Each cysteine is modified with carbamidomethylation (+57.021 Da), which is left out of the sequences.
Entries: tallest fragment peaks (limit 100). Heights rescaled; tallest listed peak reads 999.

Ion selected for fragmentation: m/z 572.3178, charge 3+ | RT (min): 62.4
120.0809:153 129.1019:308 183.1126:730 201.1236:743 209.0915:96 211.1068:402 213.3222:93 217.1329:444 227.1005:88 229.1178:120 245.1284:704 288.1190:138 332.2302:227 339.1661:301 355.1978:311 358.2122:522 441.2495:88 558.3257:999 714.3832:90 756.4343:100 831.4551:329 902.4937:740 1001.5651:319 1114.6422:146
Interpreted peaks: {"y3": 332.2302, "y5": 558.3257, "y8": 831.4551, "y9": 902.4937, "y10": 1001.5651, "y11": 1114.6422, "b2": 229.1178, "b6": 714.3832, "y1-18": 129.1019, "b2-18": 211.1068, "b3-18": 339.1661, "a2": 201.1236, "int. PE-18": 209.0915, "int. PF-28": 217.1329, "int. PE": 227.1005, "int. PF": 245.1284, "int. PEK": 355.1978, "int. PFL": 358.2122, "imm F": 120.0809}
Leading candidate: EVQPFLVASSVPEKGK
Posterior probability: 90%
Mods: none | Matched intensity: 86% | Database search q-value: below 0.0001

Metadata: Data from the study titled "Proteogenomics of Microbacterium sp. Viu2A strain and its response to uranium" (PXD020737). Organism: Microbacterium sp. The sample: strain: Viu2A. Digest: trypsin. Instrument | Q Exactive HF.